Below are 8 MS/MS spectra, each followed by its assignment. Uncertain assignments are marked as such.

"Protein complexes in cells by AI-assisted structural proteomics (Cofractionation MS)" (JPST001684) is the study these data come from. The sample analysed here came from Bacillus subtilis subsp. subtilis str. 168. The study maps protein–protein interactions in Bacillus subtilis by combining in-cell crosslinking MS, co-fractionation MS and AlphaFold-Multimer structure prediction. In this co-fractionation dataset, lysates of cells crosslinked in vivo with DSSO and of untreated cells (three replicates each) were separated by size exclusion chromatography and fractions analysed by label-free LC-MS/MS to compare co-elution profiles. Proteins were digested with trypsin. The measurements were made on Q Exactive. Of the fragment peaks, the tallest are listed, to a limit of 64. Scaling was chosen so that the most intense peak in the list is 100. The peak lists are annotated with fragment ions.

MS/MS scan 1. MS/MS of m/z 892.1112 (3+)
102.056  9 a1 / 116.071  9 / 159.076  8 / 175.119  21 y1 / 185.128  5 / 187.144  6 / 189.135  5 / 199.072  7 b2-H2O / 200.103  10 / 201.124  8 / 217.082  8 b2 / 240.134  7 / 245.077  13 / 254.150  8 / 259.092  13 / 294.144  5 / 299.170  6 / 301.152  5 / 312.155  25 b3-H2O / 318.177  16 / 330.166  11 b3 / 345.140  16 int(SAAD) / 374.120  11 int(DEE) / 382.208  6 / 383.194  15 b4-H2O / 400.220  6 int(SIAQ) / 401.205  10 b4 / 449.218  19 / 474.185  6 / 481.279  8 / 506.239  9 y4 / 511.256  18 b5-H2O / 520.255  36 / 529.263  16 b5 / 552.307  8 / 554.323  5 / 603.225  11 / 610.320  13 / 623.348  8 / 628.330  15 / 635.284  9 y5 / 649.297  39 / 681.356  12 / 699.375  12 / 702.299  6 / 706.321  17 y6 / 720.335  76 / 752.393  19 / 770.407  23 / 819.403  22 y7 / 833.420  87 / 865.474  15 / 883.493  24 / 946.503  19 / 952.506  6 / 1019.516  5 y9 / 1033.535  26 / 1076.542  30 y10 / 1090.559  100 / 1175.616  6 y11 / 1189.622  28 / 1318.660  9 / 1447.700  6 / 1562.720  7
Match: ESIAQIAAISAADEEVGSLIAEAMER
Match confidence: 0.90
Theoretical neutral mass: 2673.3167 Da
Bond coverage: 12 of 25
From protein: 60 kDa chaperonin (groEL, R9S5T7)
Residues: 111-136

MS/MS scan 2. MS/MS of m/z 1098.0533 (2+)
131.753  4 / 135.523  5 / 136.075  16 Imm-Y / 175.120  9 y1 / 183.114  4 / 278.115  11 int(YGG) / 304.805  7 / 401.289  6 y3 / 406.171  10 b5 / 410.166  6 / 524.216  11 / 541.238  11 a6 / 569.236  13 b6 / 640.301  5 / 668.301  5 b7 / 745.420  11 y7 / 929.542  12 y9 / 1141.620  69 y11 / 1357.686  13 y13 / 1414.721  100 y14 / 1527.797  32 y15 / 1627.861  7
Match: GAYGGYVLGSEPDAITAGDIIR
Match confidence: 0.90
Theoretical neutral mass: 2194.0906 Da
Bond coverage: 10 of 21
From protein: HTH-type transcriptional regulator CymR (cymR, O34527)
Residues: 60-81

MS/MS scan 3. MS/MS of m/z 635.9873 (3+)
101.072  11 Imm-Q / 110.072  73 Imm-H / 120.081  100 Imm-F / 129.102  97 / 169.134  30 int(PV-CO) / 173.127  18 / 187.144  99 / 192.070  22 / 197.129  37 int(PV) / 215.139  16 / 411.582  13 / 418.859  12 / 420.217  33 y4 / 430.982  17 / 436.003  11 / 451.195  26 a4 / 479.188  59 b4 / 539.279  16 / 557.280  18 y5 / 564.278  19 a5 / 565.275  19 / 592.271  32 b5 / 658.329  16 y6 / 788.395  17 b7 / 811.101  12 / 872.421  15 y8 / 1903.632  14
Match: [Gln->pyro-Glu]-QETHLPVFVDVTHSTGR
Match confidence: 0.90
Theoretical neutral mass: 1904.9381 Da
Bond coverage: 7 of 16
From protein: Protein AroA(G) (aroA, P39912)
Residues: 284-300

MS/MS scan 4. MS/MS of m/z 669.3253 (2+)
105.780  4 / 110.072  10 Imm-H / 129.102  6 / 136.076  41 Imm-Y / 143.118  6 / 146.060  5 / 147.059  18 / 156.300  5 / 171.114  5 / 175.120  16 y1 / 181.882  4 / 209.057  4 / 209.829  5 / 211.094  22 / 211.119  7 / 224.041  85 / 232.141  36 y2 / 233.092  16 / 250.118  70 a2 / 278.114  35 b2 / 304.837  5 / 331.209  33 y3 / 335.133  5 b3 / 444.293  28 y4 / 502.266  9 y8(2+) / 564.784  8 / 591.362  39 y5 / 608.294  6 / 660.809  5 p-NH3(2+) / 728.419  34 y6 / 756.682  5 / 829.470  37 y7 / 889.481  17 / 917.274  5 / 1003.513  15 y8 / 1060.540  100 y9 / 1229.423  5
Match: NYGC[+71.0371]THFIVGR
Match confidence: 0.90

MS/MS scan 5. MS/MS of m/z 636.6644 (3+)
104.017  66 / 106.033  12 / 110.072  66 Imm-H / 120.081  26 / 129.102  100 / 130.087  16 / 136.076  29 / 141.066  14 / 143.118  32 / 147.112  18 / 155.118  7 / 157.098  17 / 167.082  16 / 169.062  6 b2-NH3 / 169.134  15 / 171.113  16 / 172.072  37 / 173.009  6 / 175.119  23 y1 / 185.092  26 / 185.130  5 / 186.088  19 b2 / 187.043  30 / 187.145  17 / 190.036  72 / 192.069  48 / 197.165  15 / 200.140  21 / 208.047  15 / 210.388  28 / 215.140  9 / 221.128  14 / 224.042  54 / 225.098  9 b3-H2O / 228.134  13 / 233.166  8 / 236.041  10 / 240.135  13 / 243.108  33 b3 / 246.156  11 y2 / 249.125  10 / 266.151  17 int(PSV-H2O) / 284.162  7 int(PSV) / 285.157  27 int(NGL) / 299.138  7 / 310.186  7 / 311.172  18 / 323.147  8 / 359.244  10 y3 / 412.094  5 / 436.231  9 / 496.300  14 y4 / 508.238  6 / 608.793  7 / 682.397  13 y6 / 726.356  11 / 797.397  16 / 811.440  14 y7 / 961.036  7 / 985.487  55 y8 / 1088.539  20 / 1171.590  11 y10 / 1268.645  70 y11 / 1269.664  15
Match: ANGLNGIPSVC[+71.0371]ESVHIAR
Match confidence: 0.90
From protein: Dihydroorotase (pyrC, P25995)
Residues: 198-215

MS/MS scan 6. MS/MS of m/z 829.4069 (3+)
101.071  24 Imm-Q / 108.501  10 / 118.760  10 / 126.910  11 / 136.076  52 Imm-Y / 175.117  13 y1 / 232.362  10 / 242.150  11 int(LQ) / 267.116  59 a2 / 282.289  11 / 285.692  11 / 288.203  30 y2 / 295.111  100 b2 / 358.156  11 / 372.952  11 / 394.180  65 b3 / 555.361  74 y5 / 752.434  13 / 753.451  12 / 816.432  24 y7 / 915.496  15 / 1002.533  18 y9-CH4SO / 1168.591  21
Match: MYVLQQLEDAQTSYNM[Oxidation]PAVLR
Match confidence: 0.90
Theoretical neutral mass: 2485.1981 Da
Bond coverage: 6 of 20
From protein: Surfactin synthase subunit 1 (srfAA, P27206)
Residues: 2110-2130

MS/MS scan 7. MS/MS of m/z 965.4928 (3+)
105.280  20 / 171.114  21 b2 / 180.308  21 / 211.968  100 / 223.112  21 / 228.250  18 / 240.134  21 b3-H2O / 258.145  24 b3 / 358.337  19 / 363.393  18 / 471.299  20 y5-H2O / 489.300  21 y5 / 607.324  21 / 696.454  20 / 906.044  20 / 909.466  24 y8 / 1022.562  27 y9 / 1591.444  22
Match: IGSLVSQC[+71.0371]M[+15.9949]KEPVQDVAIQYEGTIAK
Match confidence: 0.60
Lower-ranked matches: another sequence or form 0.40

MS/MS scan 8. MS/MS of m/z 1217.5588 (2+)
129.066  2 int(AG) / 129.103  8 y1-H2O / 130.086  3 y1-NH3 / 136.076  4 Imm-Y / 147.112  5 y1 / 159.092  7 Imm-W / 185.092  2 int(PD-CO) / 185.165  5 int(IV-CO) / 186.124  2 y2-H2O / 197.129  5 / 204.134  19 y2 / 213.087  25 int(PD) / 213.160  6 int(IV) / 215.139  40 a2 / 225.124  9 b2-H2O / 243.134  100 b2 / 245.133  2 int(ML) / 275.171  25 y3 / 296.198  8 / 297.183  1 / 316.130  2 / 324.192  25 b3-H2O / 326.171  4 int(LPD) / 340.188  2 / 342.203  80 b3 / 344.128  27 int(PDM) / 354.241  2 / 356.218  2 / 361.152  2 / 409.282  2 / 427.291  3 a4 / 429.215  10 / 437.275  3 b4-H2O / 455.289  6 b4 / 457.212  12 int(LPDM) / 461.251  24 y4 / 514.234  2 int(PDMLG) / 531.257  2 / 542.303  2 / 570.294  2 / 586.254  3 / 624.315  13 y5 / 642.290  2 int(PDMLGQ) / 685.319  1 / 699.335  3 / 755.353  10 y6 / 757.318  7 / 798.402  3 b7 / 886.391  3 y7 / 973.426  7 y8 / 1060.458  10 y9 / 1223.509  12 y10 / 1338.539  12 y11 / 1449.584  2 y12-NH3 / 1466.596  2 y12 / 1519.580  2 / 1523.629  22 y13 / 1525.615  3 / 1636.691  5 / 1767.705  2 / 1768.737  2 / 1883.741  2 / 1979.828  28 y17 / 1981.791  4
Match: EIVLPDMLGQDYSSMMYWAGK
Match confidence: 0.99
Theoretical neutral mass: 2433.1055 Da
Bond coverage: 17 of 20
From protein: Uncharacterized protein YslB (yslB, P42955)
Residues: 27-47